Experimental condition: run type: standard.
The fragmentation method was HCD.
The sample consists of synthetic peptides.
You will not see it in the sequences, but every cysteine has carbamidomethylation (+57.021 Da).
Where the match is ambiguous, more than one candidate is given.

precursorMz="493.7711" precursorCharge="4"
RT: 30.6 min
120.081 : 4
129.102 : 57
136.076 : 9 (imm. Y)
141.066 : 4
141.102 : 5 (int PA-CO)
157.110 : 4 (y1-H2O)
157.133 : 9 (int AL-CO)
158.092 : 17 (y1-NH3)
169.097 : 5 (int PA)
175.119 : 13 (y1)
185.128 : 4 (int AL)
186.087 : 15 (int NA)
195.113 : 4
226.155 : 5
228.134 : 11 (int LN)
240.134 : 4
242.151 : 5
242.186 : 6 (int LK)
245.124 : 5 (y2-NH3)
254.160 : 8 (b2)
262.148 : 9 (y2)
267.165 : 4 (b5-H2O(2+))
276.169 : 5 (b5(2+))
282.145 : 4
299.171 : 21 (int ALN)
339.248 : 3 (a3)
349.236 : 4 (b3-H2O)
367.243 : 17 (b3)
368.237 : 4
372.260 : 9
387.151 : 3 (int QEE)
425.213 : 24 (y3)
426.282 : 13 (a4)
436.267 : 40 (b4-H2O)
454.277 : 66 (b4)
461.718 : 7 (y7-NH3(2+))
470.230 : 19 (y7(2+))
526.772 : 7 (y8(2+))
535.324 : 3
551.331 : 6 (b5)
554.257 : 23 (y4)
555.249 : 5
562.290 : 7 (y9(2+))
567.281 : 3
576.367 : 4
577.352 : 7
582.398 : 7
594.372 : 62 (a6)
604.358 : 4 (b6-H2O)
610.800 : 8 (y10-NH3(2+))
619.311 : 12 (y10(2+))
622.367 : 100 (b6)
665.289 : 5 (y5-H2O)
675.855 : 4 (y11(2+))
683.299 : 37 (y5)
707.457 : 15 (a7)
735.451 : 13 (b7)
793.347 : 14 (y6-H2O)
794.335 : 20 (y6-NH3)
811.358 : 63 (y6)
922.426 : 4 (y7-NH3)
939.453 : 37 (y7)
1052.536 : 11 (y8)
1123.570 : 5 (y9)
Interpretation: RPLSPALNALKQEEYSR
Probability: 0.99
Mods: none | Molecular formula: C86H142N26O27 | Precursor error: +0.8 ppm | Bond coverage: 15 of 16 | Residues whose order the peaks leave open: R1-P2